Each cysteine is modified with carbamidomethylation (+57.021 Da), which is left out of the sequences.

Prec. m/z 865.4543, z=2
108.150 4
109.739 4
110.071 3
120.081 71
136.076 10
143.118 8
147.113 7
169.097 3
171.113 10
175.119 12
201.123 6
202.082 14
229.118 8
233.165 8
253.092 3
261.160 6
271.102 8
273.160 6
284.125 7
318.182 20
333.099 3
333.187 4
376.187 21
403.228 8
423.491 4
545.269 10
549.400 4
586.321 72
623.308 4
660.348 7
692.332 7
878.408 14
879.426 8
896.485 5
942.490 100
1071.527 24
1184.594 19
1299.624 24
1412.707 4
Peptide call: AVFLDLEPT(fo)VVDEVR
Reliability: probable, 85%
Competing matches: none in contention
Formula: C78H124N18O26
Monoisotopic mass: 1728.8934 Da
Bond coverage: 8 of 14
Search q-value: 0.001
Organism: Trypanosoma brucei
Observed mass: 1728.894 Da
Residues the ladder does not order: A1-V2, P8-D12, E13-V14
Peaks accounted for:
m/z 175.119: y_1+ +R
m/z 403.228: y_3+ +EV
m/z 942.490: y_8+
m/z 1071.527: y_9+ +E
m/z 1184.594: y_10+ +L
m/z 1299.624: y_11+ +D
m/z 1412.707: y_12+ +L
m/z 171.113: b_2+ +AV
m/z 318.182: b_3+ +F
m/z 143.118: a_2+
m/z 201.123: LD-CO internal
m/z 229.118: LD internal
m/z 233.165: FL-CO internal
m/z 261.160: FL internal
m/z 376.187: FLD internal
m/z 120.081: Imm-F

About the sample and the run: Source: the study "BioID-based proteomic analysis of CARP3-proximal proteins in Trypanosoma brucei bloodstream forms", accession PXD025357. The biological material was derived from Trypanosoma brucei. Sample conditions: material: cells; time: bloodstream form. enzyme=trypsin. Run on Q Exactive. Fragments with a clear isotope pattern were recalculated as singly charged ions.